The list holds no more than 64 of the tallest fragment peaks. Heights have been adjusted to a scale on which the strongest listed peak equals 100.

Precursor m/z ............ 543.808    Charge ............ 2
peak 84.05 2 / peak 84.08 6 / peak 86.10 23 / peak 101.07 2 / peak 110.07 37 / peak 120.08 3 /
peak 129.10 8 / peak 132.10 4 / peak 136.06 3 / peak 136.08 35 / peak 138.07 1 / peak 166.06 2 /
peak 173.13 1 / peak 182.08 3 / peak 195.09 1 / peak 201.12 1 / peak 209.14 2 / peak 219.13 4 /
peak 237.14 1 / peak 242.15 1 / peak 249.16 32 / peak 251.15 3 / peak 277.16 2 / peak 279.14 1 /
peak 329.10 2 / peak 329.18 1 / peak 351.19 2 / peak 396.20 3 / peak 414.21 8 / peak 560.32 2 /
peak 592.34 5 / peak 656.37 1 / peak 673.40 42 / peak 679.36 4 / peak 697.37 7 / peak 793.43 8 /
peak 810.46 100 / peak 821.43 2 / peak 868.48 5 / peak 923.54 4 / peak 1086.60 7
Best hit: YIHGRLQSL [99%]
Mods: none
Matched intensity: 86%
Bonds covered: 5 of 8
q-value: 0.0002
Neutral mass: 1085.601 Da
Order not shown by the fragments: G4-Q7
Matched peaks: Imm-Q-17 = 84.05 | Imm-L/I = 86.10 | Imm-Q = 101.07 | Imm-H = 110.07 | y1 = 132.10 | Imm-Y = 136.08 | HG internal = 195.09 | y2-18 = 201.12 | y2 = 219.13 | LQ internal = 242.15 | a2 = 249.16 | IH internal = 251.15 | b2 = 277.16 | y3-18 = 329.18 | HGR internal = 351.19 | b3-18 = 396.20 | b3 = 414.21 | y6-17 = 656.37 | y6 = 673.40 | y7-17 = 793.43 | y7 = 810.46 | b7 = 868.48 | y8 = 923.54 | prec = 1086.60

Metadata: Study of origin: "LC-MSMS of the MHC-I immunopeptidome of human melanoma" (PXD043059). This one is from Homo sapiens. Sample details: extract: MHC class I immunoprecipitated peptides. The peptides were not produced by a protease digestion step. Measured on orbitrap.